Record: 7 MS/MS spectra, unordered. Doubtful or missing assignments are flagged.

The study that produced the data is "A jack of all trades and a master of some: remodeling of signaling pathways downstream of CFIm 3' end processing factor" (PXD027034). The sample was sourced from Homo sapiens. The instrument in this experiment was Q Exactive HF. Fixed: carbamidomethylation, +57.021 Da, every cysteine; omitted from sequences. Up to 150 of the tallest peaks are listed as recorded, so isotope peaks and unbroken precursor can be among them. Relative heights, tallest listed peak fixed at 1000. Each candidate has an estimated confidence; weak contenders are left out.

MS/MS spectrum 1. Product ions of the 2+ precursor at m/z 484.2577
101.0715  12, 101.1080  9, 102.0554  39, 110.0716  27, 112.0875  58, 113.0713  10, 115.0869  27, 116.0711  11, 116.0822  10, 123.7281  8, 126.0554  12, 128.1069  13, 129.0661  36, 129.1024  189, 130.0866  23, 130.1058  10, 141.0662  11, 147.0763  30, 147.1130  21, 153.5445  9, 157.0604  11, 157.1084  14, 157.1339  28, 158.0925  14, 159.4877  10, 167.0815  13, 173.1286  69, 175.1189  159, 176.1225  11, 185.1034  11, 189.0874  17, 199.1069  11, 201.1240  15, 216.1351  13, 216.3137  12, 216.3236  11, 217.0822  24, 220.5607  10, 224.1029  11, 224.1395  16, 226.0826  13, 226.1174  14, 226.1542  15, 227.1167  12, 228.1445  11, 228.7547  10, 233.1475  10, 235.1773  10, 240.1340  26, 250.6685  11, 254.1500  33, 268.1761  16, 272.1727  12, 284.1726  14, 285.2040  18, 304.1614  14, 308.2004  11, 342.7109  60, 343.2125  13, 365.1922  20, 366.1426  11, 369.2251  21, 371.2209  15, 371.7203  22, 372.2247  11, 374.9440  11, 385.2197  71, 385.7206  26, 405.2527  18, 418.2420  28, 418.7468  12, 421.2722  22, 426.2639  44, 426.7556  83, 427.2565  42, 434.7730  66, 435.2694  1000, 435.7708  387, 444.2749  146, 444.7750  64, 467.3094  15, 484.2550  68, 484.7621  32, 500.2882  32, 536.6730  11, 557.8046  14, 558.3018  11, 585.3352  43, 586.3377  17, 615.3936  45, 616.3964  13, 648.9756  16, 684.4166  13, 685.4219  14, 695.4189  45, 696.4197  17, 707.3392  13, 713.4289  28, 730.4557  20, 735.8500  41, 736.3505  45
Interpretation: not identified

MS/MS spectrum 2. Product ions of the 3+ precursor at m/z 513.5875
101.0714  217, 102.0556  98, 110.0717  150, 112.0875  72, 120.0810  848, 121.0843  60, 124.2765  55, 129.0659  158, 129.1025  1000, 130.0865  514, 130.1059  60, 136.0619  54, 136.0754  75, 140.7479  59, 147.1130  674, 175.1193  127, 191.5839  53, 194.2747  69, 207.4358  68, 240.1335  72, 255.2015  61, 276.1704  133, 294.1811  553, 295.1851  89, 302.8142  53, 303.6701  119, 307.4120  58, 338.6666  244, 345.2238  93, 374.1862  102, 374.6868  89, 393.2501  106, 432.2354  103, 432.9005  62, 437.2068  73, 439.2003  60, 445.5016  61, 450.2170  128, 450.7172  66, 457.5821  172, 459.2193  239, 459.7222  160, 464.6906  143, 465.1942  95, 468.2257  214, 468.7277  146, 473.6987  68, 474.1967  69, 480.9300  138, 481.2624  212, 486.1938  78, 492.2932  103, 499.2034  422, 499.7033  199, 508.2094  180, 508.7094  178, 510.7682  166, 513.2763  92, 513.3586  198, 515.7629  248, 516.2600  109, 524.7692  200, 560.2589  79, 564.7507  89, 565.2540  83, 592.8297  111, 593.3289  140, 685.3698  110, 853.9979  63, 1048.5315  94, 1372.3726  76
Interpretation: AGQHRGS(ph)ATSLVFK 95%
Fragment annotation: 147.1130 (y1), 294.1811 (y2), 393.2501 (y3), 129.0659 (b2), 473.6987 (b9^2), 129.1025 (y1-H2O), 130.0865 (y1-NH3), 276.1704 (y2-H2O), 592.8297 (y11-H3PO4^2), 685.3698 (y13-H3PO4^2), 338.6666 (b7-H3PO4^2), 374.1862 (b8-H3PO4^2), 464.6906 (b9-H2O^2), 468.2257 (b10-H3PO4^2), 508.2094 (b10-H2O^2), 1048.5315 (b11-H3PO4), 524.7692 (b11-H3PO4^2), 564.7507 (b11-H2O^2), 101.0714 (a2), 480.9300 (parent-H3PO4^3), 110.0717 (immonium H), 112.0875 (immonium R-NH3), 120.0810 (immonium F), 121.0843 (immonium F M+1), 130.1059 (y1-H2O M+1), 295.1851 (y2 M+1), 374.6868 (b8-H3PO4^2 M+1), 465.1942 (b9-H2O^2 M+1), 468.7277 (b10-H3PO4^2 M+1), 474.1967 (b9^2 M+1), 481.2624 (parent-H3PO4^3 M+1), 508.7094 (b10-H2O^2 M+1), 565.2540 (b11-H2O^2 M+1), 593.3289 (y11-H3PO4^2 M+1)

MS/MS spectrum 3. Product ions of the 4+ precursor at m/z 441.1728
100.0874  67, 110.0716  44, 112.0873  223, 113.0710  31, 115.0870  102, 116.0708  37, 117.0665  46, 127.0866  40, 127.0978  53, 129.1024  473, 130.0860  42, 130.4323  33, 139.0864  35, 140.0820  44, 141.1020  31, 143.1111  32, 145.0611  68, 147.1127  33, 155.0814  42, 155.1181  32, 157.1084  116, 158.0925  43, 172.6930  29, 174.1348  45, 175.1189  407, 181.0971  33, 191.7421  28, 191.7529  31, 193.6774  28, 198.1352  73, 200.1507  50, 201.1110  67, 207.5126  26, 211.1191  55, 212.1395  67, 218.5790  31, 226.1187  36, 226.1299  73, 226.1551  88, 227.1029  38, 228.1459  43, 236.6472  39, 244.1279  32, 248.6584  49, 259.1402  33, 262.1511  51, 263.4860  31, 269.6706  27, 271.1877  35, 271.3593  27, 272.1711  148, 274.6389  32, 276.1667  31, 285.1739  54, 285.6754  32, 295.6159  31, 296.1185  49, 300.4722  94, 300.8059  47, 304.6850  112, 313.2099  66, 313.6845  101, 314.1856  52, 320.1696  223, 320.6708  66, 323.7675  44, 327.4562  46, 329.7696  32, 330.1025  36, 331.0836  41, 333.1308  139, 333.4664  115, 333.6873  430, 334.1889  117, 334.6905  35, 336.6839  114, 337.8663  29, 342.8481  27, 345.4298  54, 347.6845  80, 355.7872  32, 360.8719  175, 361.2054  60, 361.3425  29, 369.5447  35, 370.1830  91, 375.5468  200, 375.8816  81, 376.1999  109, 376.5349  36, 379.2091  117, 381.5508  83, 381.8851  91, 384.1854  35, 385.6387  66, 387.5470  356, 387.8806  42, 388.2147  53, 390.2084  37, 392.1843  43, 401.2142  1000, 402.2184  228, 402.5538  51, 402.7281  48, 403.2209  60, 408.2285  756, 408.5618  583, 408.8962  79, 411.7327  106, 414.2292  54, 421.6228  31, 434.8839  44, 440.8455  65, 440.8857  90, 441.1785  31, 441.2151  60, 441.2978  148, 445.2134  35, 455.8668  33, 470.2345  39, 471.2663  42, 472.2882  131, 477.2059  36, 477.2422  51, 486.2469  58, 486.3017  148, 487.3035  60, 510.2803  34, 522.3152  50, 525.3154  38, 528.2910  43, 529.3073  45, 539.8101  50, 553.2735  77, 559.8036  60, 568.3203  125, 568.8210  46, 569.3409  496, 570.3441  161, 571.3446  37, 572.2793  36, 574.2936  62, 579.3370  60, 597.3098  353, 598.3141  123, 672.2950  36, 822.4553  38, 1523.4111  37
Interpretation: no confident match

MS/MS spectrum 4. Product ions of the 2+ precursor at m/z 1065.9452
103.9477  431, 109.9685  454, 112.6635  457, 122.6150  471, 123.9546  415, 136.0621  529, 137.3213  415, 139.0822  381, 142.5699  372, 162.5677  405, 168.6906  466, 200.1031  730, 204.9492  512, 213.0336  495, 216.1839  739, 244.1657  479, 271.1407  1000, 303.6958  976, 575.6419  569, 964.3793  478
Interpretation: unknown

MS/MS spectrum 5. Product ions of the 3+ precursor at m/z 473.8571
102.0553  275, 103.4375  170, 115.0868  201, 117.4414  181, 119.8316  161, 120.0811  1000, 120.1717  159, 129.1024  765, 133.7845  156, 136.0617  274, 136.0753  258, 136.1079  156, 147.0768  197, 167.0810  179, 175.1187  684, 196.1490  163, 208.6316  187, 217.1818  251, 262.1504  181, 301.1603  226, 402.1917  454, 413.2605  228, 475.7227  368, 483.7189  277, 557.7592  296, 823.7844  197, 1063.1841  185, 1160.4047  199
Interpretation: unassigned

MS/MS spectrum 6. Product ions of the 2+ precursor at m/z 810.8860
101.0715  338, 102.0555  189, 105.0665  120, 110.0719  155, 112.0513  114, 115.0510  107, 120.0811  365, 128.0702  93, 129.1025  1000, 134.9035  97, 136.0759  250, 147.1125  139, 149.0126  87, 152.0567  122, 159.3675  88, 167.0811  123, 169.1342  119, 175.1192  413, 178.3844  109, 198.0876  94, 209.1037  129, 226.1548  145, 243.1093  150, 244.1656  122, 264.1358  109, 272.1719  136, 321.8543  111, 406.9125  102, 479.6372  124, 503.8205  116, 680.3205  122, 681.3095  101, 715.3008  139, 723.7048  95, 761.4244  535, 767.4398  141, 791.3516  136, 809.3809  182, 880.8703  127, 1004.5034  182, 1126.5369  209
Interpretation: no confident match

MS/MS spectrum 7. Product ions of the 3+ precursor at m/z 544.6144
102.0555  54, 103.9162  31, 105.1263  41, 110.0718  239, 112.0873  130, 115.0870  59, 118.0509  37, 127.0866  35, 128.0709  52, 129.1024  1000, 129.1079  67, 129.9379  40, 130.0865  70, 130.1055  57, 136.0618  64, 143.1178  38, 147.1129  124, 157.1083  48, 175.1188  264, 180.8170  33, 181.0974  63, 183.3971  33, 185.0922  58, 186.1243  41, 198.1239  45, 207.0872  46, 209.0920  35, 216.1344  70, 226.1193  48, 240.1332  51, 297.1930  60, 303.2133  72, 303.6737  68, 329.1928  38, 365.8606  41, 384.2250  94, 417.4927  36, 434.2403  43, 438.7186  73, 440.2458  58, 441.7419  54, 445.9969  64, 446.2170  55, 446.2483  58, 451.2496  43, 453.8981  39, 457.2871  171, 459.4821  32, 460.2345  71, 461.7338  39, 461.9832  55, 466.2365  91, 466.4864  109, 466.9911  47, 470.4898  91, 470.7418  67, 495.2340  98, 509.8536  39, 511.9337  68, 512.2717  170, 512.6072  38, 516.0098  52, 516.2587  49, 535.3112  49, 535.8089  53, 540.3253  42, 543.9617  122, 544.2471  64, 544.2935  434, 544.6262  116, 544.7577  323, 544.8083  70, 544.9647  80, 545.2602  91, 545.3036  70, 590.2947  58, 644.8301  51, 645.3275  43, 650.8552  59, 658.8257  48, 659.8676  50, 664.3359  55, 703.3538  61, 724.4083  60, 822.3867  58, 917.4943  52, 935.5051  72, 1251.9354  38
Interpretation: KSPAKSPNPST(ph)PRGK 95%
Fragment annotation: 147.1129 (y1), 457.2871 (y4), 822.3867 (y7), 216.1344 (b2), 384.2250 (b4), 129.1024 (y1-H2O), 130.0865 (y1-NH3), 186.1243 (y2-H2O), 540.3253 (y5-H3PO4), 724.4083 (y7-H3PO4), 935.5051 (y9-H3PO4), 659.8676 (y13-H3PO4^2), 198.1239 (b2-H2O), 112.0873 (immonium R-NH3)